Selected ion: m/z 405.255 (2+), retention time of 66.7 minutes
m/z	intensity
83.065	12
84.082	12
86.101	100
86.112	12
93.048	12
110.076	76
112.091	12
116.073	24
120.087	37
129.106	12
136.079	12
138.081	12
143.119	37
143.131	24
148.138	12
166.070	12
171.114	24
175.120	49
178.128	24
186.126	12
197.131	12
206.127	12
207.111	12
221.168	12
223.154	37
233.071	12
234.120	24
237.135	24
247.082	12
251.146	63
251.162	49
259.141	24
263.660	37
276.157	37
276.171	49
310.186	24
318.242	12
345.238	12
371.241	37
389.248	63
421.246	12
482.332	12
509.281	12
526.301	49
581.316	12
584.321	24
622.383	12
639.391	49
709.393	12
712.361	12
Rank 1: GLLHLTR (prob. 99%)
Modified residues: none; Calculated mass: 808.4919 Da; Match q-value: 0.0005; Neutral mass: 808.495 Da
Fragment ions:
83.065	12	unassigned
84.082	12	unassigned
86.101	100	unassigned
86.112	12	unassigned
93.048	12	unassigned
110.076	76	unassigned
112.091	12	unassigned
116.073	24	unassigned
120.087	37	unassigned
129.106	12	unassigned
136.079	12	unassigned
138.081	12	unassigned
143.119	37	a2
143.131	24	unassigned
148.138	12	unassigned
166.070	12	unassigned
171.114	24	b2
175.120	49	y1
178.128	24	unassigned
186.126	12	unassigned
197.131	12	unassigned
206.127	12	unassigned
207.111	12	unassigned
221.168	12	unassigned
223.154	37	unassigned
233.071	12	unassigned
234.120	24	unassigned
237.135	24	unassigned
247.082	12	unassigned
251.146	63	unassigned
251.162	49	unassigned
259.141	24	y2-NH3
263.660	37	y4 2+
276.157	37	unassigned
276.171	49	y2
310.186	24	unassigned
318.242	12	unassigned
345.238	12	unassigned
371.241	37	y3-H2O
389.248	63	y3
421.246	12	b4
482.332	12	unassigned
509.281	12	y4-NH3
526.301	49	y4
581.316	12	unassigned
584.321	24	unassigned
622.383	12	y5-NH3
639.391	49	y5
709.393	12	unassigned
712.361	12	unassigned

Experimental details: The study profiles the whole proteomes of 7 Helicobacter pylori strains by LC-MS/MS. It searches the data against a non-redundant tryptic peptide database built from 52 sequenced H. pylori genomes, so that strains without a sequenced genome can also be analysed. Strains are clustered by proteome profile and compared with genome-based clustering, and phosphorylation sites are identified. Recorded for this sample: organism: Helicobacter pylori. Peptides were generated by digestion with trypsin.